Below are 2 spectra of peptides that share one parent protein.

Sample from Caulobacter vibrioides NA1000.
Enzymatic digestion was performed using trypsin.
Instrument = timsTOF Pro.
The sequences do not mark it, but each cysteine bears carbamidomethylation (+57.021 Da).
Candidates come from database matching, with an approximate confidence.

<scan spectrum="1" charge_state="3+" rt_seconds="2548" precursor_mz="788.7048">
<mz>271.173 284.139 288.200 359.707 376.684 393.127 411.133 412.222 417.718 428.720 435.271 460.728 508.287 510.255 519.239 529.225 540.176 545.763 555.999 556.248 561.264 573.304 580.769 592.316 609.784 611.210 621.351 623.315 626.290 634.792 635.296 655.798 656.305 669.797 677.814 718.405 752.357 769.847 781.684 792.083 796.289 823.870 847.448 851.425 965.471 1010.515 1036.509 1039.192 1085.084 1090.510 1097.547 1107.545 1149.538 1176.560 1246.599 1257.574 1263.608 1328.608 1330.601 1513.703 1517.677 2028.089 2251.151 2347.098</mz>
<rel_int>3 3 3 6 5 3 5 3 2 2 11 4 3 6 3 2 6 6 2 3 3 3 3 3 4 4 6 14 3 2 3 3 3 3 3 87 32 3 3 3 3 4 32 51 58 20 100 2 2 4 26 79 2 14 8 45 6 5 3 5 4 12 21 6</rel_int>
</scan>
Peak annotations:
m/z 288.200: y2 +LR
m/z 435.271: y3 +F
m/z 621.351: y4 +W
m/z 718.405: y5 +P
m/z 359.707: y5^2
m/z 847.448: y6 +E
m/z 1010.515: y7 +Y
m/z 1097.547: y8 +S
m/z 1257.574: y9 +C
m/z 1328.608: y10 +A
m/z 1513.703: y12 +NA
m/z 508.287: b5
m/z 623.315: b6 +D
m/z 752.357: b7 +E
m/z 376.684: b7^2
m/z 851.425: b8 +V
m/z 965.471: b9 +N
m/z 1036.509: b10 +A
m/z 1107.545: b11 +A
m/z 677.814: b13^2 +CS
m/z 1517.677: b14 +Y
m/z 823.870: b15^2 +E
m/z 271.173: y2-NH3
m/z 655.798: y10-H2O^2
m/z 656.305: y10-NH3^2
m/z 1090.510: b11-NH3
m/z 545.763: b11-NH3^2
m/z 284.139: int. PW
m/z 393.127: int. CSY-H2O
m/z 411.133: int. CSY
m/z 540.176: int. CSYE
Possible sequences:
1. HGLTVDEVNAACSYEPWFLR (very high)

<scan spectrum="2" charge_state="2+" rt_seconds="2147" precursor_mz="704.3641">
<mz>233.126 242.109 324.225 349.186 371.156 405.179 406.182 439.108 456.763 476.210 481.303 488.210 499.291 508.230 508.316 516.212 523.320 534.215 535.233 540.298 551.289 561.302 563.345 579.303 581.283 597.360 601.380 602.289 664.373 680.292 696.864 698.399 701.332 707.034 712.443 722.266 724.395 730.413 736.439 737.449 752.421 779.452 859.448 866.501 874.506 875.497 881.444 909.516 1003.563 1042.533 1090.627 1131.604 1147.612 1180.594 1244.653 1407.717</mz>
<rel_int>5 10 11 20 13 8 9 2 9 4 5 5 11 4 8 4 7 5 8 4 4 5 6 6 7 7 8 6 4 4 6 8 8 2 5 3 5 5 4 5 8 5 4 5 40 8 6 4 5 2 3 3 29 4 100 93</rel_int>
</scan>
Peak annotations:
m/z 349.186: y3 +AMK
m/z 551.289: y5 +TT
m/z 664.373: y6 +L
m/z 874.506: y8 +PL
m/z 1003.563: y9 +E
m/z 1147.612: y11 +GS
m/z 1244.653: y12 +P
m/z 405.179: b4
m/z 534.215: b5 +E
m/z 516.212: b5-H2O
m/z 233.126: a2
m/z 1407.717: p
m/z 371.156: int. PGSE
m/z 597.360: int. PLLTTA
Possible sequences:
1. YPGSEPLLTTAMK (very high)

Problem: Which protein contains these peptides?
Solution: Carbamoyl phosphate synthase large chain (carB, Q9A4D6).

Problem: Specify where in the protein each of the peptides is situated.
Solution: YPGSEPLLTTAMK (367-379), HGLTVDEVNAACSYEPWFLR (448-467).

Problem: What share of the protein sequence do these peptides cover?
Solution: In residues: 33 of 1099, or 3%.